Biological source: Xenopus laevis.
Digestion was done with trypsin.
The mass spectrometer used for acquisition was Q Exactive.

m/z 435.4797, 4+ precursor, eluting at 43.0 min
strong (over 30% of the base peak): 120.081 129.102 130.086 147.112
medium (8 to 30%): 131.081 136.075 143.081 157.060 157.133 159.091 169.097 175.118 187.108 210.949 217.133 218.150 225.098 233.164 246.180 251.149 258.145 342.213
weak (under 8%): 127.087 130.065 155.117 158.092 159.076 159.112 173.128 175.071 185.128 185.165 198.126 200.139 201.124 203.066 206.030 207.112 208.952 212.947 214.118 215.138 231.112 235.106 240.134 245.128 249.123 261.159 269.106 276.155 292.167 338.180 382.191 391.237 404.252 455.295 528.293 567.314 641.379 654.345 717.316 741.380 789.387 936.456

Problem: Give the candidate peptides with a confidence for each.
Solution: VSDVLHSIFSSYKEK, 99%

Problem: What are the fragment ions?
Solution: 120.08 F immonium | 129.10 y1-H2O | 130.09 y1-NH3 | 136.08 Y immonium | 147.11 y1 | 159.11 a2 | 169.10 b2-H2O | 187.11 b2 | 258.15 y2-H2O | 276.16 y2 | 338.18 LHS internal | 404.25 y3 | 567.31 y4 | 654.35 y5 | 741.38 y6